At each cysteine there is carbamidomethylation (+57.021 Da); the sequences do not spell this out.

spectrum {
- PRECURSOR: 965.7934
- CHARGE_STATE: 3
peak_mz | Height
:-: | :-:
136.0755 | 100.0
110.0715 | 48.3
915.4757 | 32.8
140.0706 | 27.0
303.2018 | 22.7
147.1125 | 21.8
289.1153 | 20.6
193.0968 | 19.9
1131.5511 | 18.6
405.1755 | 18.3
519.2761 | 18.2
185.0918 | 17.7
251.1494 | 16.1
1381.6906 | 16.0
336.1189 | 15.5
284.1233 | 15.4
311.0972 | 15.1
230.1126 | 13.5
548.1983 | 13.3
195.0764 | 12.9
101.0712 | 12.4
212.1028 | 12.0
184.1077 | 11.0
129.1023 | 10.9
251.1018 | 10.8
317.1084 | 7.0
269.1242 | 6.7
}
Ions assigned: 147.11 (y1 +K); 303.20 (y3 +GV); 519.28 (y5 +TD); 915.48 (y9); 1131.55 (y11 +SE); 1381.69 (y13 +HL); 230.11 (b2 +QT); 129.10 (y1-H2O); 212.10 (b2-H2O); 269.12 (b3-H2O); 548.20 (b5-NH3); 101.07 (a1); 251.10 (internal-YS); 251.15 (internal-LH); 284.12 (internal-PAD); 317.11 (internal-SND); 336.12 (internal-GYD); 110.07 (imm H); 136.08 (imm Y)
ID: QTGYDYSNDLMLLHLSEPADITDGVK (confidence 0.90)
Modified residues: none
Elemental formula: C126H195N31O45S
Monoisotopic mass: 2894.3644 Da
Error: -2.1 ppm
Explained intensity: 74%
Bonds covered: 7 of 25
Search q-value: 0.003
Precursor neutral mass: 2894.358 Da
Order not shown by the fragments: Q1-T2, G3-L13, H14-L15, S16-E17, P18-I21, T22-D23, G24-V25

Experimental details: Species sampled: Rattus norvegicus. Digestion of the proteins employed trypsin.